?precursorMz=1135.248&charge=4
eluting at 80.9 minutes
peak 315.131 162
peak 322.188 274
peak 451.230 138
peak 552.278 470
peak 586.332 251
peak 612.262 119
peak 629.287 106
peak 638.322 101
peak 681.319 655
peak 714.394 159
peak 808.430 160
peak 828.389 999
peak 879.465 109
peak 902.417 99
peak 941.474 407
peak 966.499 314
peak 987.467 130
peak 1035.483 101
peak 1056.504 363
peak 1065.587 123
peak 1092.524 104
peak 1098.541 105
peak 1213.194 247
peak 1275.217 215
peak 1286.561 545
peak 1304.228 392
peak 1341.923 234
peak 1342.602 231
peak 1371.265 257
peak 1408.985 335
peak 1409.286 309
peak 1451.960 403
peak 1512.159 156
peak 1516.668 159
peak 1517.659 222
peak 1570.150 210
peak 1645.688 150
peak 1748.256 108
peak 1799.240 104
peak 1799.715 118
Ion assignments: y2 +FR (322.188); y3 +E (451.230); y4 +T (552.278); y5 +E (681.319); y6 +F (828.389); y7 +L (941.474); y8 +D (1056.504); y10 +DD (1286.561); y12 +TE (1516.668); y13 +E (1645.688); b3 +GQE (315.131); b6 +NSL (629.287); b33²⁺ (1799.240); b6-NH3 (612.262); y12+i (1517.659)
Candidate: GQENSLSWAALDKSEGEGVASRDNFEDETEDDDLFETEFR
Posterior probability: 90%
Formula: C191H281N51O78
Explained intensity: 50%
Cleavages seen: 12 of 39
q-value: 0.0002
Protein: 5'-3' exoribonuclease 1 (Xrn1, P97789)
Order not shown by the fragments: G1-E3, N4-L6, S7-D27, T29-E30, F39-R40

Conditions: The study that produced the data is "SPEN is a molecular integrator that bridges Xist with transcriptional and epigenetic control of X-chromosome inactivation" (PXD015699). Sample source (organism): Mus musculus. Recorded for this sample: material: nuclear extract; extract: GFP-trap immunoprecipitate. Digestion enzyme: trypsin. Instrument used: Q Exactive HF-X. Fragmentation used: HCD.